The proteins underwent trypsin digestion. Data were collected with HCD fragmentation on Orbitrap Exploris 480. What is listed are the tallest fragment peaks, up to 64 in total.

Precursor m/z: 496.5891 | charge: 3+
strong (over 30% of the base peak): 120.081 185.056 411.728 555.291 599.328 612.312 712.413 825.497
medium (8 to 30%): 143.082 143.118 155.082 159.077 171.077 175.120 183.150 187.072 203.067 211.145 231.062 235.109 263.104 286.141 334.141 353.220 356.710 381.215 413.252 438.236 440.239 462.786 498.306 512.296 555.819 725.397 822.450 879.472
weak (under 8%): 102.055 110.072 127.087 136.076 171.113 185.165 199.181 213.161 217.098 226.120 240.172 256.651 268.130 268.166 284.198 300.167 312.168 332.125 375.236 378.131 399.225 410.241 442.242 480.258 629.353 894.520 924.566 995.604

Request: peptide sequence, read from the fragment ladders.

The 3+ precursor at m/z 496.5891 corresponds to a neutral mass of 1486.745 Da.

y ladder as read from the C-terminus, with water plus a proton (19.018) as the base:
y1 175.120: +156.102 = R
y3 375.236: +200.116 = possibly L/I + S, or T + V (order not shown)
y4 512.296: +137.060 = H
y5 599.328: +87.032 = S
y6 712.413: +113.085 = L/I
y7 825.497: +113.084 = L/I
y8 924.566: +99.069 = V
y9 995.604: +71.038 = A
What is left from the last y ion to MH+: 492.15 = an unresolved gap

b series (read from the N-terminus; start 1.007, a proton):
b2 231.062: +230.055 = perhaps D + D
b3 378.131: +147.069 = F

Given the precursor mass, the b ion at 378.131 and the y ion at 995.604 break bonds that are 115.03 apart: perhaps D

These singly charged ions give only part of the sequence: [230.055]F[115.03]AVLLSH[200.116]R. L is written for L/I.

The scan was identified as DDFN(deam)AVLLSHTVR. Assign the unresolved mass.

230.055: DD, 230.054 by calculation
115.03: N(deam), 115.027 by calculation
200.116: TV, 200.116 by calculation
The whole peptide comes to 1486.742 Da, against 1486.745 measured.

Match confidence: very strong, 99%
Fragment assignments: F immonium (120.081); y7 (825.497); y6 (712.413); y5 (599.328); a2 (203.067); b2 (231.062); N(deam)AV internal (286.141); y7++ (413.252); FN(deam)A internal (334.141); y1 (175.120); y4 (512.296); y10++ (555.819); y8++ (462.786); y9++ (498.306); y6++ (356.710); y8 (924.566); y5++ (300.167); y3 (375.236); N(deam)AVL internal (399.225); y11++ (629.353); AVL internal (284.198); H immonium (110.072); y9 (995.604); b3 (378.131); y4++ (256.651)